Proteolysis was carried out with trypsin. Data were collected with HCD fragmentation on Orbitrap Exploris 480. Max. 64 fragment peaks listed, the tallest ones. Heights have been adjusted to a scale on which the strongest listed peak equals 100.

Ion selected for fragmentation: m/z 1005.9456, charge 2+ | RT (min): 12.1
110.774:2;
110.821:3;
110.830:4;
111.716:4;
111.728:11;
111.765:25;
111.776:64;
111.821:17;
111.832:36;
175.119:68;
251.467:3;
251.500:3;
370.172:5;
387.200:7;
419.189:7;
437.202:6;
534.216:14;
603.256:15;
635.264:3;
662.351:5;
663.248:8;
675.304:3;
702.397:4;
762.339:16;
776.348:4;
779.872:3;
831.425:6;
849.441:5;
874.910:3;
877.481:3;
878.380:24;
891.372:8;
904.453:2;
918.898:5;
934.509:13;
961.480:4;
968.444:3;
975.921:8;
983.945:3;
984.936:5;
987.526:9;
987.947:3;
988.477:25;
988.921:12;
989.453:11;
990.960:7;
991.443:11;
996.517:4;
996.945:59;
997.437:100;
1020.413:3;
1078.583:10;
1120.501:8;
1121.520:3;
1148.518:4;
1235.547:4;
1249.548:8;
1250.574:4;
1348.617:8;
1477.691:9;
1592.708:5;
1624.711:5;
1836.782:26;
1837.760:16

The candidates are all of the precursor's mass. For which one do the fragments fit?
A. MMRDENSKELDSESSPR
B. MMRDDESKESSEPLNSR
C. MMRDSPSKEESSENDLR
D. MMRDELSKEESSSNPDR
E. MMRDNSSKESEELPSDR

D; MMRDELSKEESSSNPDR. Ion matches (b and y): 11 for A, 8 for B, 8 for C, 21 for D and 8 for E.

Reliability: very high, 99%
Assignments: 175.119 = y1+, 370.172 = y3-NH3+, 387.200 = y3+, 419.189 = b3+, 534.216 = b4+, 635.264 = a5+, 663.248 = b5+, 675.304 = y6+, 762.339 = y7+, 776.348 = b6+, 874.910 = y15++, 891.372 = y8+, 918.898 = b16++, 996.945 = parent-H2O++, 997.437 = parent-NH3++, 1020.413 = y9+, 1120.501 = b9+, 1148.518 = y10+, 1235.547 = y11+, 1249.548 = b10+, 1348.617 = y12+, 1477.691 = y13+, 1592.708 = y14+, 1624.711 = b14+, 1836.782 = b16+